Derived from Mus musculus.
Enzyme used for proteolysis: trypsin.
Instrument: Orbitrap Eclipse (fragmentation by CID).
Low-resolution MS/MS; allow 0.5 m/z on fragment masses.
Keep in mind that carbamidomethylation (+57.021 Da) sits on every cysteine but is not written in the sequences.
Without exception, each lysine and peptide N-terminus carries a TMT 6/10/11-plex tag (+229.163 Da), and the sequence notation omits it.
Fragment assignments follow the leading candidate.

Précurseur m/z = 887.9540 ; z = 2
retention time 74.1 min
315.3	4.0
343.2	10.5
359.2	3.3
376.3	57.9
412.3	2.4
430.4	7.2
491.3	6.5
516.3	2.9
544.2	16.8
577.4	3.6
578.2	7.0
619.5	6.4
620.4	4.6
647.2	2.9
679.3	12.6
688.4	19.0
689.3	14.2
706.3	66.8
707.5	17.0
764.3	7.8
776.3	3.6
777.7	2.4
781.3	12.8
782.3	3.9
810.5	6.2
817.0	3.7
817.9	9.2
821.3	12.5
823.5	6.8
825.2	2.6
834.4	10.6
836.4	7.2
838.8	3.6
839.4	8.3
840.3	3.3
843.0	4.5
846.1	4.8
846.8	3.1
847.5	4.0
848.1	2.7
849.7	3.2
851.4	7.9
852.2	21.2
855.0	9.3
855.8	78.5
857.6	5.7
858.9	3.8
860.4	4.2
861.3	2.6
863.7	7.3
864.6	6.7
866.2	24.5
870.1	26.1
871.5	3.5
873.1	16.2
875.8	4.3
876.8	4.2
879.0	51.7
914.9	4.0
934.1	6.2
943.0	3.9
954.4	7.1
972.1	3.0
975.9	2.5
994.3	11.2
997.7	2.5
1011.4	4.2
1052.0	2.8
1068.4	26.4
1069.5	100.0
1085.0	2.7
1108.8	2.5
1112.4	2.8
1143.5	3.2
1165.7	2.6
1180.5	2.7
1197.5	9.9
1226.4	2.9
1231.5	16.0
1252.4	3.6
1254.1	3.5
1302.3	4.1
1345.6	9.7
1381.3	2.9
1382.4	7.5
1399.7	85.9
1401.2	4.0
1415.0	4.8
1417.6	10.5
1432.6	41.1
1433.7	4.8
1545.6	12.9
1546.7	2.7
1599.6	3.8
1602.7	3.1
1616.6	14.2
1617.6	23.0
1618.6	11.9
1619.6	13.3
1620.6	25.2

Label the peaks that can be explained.
376.3,y1
491.3,y2
578.2,y3
706.3,y4
821.3,y5
1011.4,y6
1068.4,y7
1231.5,y8
1345.6,y9
1432.6,y10
343.2,b1
430.4,b2
544.2,b3
764.3,b5
954.4,b6
1069.5,b7
1197.5,b8
1399.7,b10
359.2,y1-NH3
688.4,y4-H2O
412.3,b2-H2O
1180.5,b8-NH3
315.3,a1
516.3,a3
679.3,a4
879.0,parent-H2O^2
1433.7,y10 M+1

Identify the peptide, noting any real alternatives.
- ISNYGW[Trp->Kynurenin]DQSDK - probable

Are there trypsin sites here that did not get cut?
None present.